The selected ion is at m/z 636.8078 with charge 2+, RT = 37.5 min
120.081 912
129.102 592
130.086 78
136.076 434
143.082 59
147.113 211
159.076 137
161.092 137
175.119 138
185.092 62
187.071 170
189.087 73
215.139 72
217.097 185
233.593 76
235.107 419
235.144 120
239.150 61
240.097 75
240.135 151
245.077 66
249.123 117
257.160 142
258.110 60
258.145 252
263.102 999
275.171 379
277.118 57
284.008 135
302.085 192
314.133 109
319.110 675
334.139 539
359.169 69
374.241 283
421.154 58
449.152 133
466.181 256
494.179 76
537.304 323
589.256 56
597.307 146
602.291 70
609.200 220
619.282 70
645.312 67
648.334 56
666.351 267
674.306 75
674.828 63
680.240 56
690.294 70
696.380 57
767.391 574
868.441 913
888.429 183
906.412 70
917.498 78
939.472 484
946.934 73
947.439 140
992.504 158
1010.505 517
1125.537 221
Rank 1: FDAATTEYVQK [0.99]
Mods: none
Molecular formula: C57H85N13O20
Theoretical neutral mass: 1271.6034 Da
Explained intensity: 67%
Species: Homo sapiens
Observed mass: 1271.601 Da
Annotation:
imm(F): 120.081
y1-H2O: 129.102
y1-NH3: 130.086
imm(Y): 136.076
int AA: 143.082
y1: 147.113
int DA-CO: 159.076
int DA: 187.071
a2: 235.107
y2-H2O: 257.160
int DAA: 258.110
y2-NH3: 258.145
b2: 263.102
y2: 275.171
b3: 334.139
y3: 374.241
y4: 537.304
b6-H2O: 589.256
y5-H2O: 648.334
y5: 666.351
y6: 767.391
y7: 868.441
y8: 939.472
y9-H2O: 992.504
y9: 1010.505
y10: 1125.537

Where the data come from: The biological material was derived from Homo sapiens. Ion dissociation was performed by HCD.